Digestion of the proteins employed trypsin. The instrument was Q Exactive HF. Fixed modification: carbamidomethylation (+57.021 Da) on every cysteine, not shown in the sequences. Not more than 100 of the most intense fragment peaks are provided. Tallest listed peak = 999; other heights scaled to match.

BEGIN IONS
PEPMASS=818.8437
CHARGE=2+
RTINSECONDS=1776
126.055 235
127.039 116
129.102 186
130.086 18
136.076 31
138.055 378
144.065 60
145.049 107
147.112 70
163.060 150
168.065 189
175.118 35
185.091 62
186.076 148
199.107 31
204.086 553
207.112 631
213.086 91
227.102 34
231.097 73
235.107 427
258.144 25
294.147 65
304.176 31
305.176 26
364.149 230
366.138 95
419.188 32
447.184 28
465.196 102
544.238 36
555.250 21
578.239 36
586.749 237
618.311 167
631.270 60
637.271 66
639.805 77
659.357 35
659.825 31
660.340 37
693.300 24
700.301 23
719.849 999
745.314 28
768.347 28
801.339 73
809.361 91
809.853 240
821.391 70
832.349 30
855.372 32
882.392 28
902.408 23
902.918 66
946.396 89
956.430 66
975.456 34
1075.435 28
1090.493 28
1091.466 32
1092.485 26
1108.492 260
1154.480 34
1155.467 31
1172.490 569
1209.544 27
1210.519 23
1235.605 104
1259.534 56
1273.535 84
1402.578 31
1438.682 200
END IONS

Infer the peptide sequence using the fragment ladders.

The precursor has m/z 818.8437 and charge 2+, which gives a neutral mass of 1635.673 Da.

y ions in order from the C-terminus, measured from water plus a proton (19.018):
y1 147.112: +128.094 = K
y2 294.147: +147.035 = M(+15.99)
y4 544.238: +250.091 = possibly S + Y
y5 631.270: +87.032 = S
y6 745.314: +114.044 = N
y7 832.349: +87.035 = S
y8 946.396: +114.047 = N
y9 1075.435: +129.039 = E
y10 1172.490: +97.055 = P
y11 1273.535: +101.045 = T
y12 1402.578: +129.043 = E
Gap from the last y ion to MH+: 234.10 = possibly A + Y, or F + S, or H + P

b series | from N-terminus | start H+ (1.007):
b2 235.107: +234.100 = possibly A + Y, or F + S, or H + P
b3 364.149: +129.042 = E
b4 465.196: +101.047 = T

These steps get as far as <234.100>ETPENSNS<250.091>M[Oxidation]K, leaving the gaps open.

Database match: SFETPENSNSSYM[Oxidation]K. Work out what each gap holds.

SF weighs 234.100, for the gap of 234.100.
SY weighs 250.095, for the gap of 250.091.
The peptide's calculated mass is 1635.672 Da.

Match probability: 99%
Fragment ions:
  147.112 y1
  294.147 y2
  544.238 y4
  631.270 y5
  745.314 y6
  832.349 y7
  946.396 y8
  1075.435 y9
  1172.490 y10
  586.749 y10(2+)
  1273.535 y11
  637.271 y11(2+)
  1402.578 y12
  235.107 b2
  364.149 b3
  465.196 b4
  129.102 y1-H2O
  130.086 y1-NH3
  768.347 y7-CH4SO
  882.392 y8-CH4SO
  1108.492 y10-CH4SO
  1154.480 y10-H2O
  1155.467 y10-NH3
  578.239 y10-NH3(2+)
  447.184 b4-H2O
  207.112 a2
  136.076 immonium Y